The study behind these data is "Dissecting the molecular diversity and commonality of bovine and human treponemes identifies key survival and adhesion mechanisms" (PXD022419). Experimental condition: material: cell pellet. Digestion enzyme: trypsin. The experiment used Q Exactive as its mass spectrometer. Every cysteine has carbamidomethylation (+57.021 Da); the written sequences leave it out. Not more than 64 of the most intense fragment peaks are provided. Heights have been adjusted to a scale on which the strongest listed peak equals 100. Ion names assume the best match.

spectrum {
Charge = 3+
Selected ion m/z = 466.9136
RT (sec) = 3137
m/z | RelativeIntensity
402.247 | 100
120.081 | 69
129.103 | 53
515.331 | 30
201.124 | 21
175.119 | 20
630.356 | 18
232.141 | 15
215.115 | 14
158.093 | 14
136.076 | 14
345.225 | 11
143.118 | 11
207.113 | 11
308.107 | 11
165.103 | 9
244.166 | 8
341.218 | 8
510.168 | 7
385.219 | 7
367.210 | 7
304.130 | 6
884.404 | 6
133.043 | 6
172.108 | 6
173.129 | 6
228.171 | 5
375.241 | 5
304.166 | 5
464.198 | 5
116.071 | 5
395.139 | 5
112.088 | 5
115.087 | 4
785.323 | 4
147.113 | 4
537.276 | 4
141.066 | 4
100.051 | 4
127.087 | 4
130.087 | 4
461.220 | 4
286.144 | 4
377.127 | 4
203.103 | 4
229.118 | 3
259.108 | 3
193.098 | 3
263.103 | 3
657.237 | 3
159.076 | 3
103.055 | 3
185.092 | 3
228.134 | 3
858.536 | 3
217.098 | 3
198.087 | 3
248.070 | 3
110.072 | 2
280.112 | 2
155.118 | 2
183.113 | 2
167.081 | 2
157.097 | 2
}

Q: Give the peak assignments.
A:
112.088 → R-NH3 immonium
120.081 → F immonium
133.043 → C(cam) immonium
158.093 → y1-NH3
175.119 → y1
201.124 → DI-CO internal
215.115 → y2-NH3
228.134 → GLG internal
228.171 → b2
229.118 → DI internal
232.141 → y2
248.070 → CS internal
263.103 → FD internal
280.112 → FC-CO internal
308.107 → FC internal
341.218 → IGLG internal
345.225 → y3
375.241 → b3
377.127 → FCS-H2O internal
385.219 → y4-NH3
395.139 → FCS internal
402.247 → y4
510.168 → CSFD internal
515.331 → y5
630.356 → y6
884.404 → b7

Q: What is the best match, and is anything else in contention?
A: VKFCSFDIGLGR
ID confidence: confident